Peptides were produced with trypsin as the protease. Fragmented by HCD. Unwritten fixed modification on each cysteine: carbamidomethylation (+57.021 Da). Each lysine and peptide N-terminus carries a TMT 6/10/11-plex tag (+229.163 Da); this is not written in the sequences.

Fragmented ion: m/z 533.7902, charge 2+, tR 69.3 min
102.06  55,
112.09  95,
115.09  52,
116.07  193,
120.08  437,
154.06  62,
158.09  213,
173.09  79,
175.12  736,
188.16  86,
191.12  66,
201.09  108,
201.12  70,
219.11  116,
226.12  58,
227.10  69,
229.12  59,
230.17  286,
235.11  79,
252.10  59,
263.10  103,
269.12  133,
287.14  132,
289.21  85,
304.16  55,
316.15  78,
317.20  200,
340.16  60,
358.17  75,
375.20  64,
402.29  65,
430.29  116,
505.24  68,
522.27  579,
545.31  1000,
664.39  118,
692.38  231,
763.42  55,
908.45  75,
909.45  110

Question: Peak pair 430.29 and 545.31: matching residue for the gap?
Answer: The difference is 115.02, which corresponds to aspartate (D), residue mass 115.03.

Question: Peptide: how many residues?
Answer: A total of 7 residues.

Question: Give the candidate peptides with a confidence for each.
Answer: SLDFAER
Assignment confidence: almost certain

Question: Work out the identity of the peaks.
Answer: imm. E (102.06), imm. R-NH3 (112.09), imm. F (120.08), y1-NH3+ (158.09), int. AE-CO (173.09), y1+ (175.12), int. FA-CO (191.12), int. AE (201.09), int. LD-CO (201.12), int. FA (219.11), int. LD (229.12), cleaved tag (230.17), int. DF-CO (235.11), int. DF (263.10), y2-NH3+ (287.14), a1+ (289.21), y2+ (304.16), b1+ (317.20), y3-NH3+ (358.17), y3+ (375.20), a2+ (402.29), b2+ (430.29), y4-NH3+ (505.24), y4+ (522.27), b3+ (545.31), a4+ (664.39), b4+ (692.38), b5+ (763.42)

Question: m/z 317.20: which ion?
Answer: m/z 317.20 corresponds to b1+, i.e. the first residue (S), charge 1+.

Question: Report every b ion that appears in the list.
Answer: b1, b2, b3, b4 and b5.